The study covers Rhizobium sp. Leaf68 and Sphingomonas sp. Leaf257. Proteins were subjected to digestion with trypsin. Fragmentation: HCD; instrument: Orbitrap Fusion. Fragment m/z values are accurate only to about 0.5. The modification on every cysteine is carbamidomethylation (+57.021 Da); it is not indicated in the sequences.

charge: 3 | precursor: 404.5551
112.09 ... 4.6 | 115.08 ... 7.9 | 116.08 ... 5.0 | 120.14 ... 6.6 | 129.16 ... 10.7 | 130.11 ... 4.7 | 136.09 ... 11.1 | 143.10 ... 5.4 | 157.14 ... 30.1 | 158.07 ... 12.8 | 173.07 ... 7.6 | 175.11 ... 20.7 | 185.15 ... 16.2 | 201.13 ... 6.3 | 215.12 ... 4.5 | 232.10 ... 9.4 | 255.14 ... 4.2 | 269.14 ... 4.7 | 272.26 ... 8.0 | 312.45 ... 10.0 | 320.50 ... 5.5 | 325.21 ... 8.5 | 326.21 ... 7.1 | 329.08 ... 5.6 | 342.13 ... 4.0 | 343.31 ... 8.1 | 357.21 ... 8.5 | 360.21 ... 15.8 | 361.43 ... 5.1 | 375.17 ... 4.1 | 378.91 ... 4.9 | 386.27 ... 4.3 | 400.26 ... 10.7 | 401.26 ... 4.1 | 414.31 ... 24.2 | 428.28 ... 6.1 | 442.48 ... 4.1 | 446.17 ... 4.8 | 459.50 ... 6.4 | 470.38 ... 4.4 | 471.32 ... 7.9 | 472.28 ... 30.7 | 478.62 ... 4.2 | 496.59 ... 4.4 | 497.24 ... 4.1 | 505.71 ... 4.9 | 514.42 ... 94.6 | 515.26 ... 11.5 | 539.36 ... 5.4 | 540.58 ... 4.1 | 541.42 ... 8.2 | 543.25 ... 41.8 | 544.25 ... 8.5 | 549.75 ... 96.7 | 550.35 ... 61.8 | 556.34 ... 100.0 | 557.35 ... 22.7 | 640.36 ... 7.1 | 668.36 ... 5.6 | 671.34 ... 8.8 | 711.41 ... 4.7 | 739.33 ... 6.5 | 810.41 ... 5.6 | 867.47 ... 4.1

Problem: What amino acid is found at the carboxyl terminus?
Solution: Arginine, symbol R.

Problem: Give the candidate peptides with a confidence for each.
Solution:
1) IAAERDPVQGR: 99%

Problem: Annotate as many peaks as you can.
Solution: a2 or y1-H2O 157.14, y1 175.11, b2 185.15, y2-NH3 215.12, y2 232.10, y9^3 or y3-NH3 343.31, a4 357.21, y3 360.21, y7^2 414.31, y9^2 514.42, y5-NH3 539.36, b5 541.42, y10^2 549.75, y5 556.34, y5 isotope 557.35, y6 671.34, y7-NH3 810.41

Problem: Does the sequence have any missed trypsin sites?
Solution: 1 left uncut: after R5.

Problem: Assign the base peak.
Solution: mz=556.34; ion=y5; description=the last 5 residues (PVQGR), charge 1+

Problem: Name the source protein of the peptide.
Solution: Glycosyltransferase (HLV41_18295, A0A7Y7QZN4, Sphingomonas sanguinis), residues 134 to 144; it is shared, with other genes numbering 1.